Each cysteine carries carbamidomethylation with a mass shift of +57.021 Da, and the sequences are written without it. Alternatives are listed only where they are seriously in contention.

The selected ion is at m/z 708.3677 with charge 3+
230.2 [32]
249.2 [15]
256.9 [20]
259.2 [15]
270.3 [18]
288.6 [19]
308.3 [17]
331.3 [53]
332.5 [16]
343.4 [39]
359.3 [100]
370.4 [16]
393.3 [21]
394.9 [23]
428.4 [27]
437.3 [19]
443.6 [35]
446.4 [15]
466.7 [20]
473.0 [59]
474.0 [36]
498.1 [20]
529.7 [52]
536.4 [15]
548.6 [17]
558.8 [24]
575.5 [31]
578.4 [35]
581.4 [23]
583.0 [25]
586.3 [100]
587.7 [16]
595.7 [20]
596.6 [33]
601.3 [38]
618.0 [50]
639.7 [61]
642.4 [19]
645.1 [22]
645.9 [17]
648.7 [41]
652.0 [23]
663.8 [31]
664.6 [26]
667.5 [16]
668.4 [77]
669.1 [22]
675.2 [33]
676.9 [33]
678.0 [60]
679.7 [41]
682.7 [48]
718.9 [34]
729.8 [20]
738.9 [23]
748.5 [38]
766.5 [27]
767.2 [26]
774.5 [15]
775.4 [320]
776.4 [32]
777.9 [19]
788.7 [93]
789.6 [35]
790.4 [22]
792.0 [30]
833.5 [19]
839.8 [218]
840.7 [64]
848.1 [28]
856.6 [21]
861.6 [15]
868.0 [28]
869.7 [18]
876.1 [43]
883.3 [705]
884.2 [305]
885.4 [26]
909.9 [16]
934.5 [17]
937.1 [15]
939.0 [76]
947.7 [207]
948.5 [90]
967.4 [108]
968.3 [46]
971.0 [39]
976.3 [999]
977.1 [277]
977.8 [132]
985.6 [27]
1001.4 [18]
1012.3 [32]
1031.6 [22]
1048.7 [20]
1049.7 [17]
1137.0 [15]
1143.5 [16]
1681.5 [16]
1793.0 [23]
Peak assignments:
m/z 578.4: y4
m/z 788.7: y6
m/z 394.9: y6(2+)
m/z 586.3: y9(2+)
m/z 775.4: y12(2+)
m/z 839.8: y13(2+)
m/z 883.3: y14(2+)
m/z 947.7: y15(2+)
m/z 976.3: y16(2+)
m/z 230.2: b3
m/z 359.3: b4
m/z 668.4: b12(2+)
m/z 581.4: b11-H2O(2+)
m/z 967.4: y16-H2O(2+) or y16-NH3(2+)
m/z 789.6: y6+i
Hits:
1. TAGESENTYILRPIFQQR, 99%
Modifications: none
Molecular formula: C93H147N27O30
Matched intensity: 50%
Cleavages seen: 8 of 17
From protein: choline-phosphate cytidylyltransferase (DYNLT2B, A0A4X1TXA1)
Species: Sus scrofa
Precursor neutral mass: 2122.081 Da
Residues the ladder does not order: T1-A2, N7-Y9, I10-R12, P13-I14, F15-R18

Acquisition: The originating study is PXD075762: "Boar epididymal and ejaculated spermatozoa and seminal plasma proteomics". Species sampled: Sus scrofa domesticus. The sample: strain: Pietrain; material: epididymal spermatozoa; health: mature fertile; fraction: gel band 17; extract: SDS extraction, SDS-PAGE in-gel tryptic digest. Proteolysis was carried out with trypsin. Fragment spectra were generated by CID and measured on LTQ Orbitrap Velos. Fragments were measured at unit resolution, so match them within 0.5 m/z.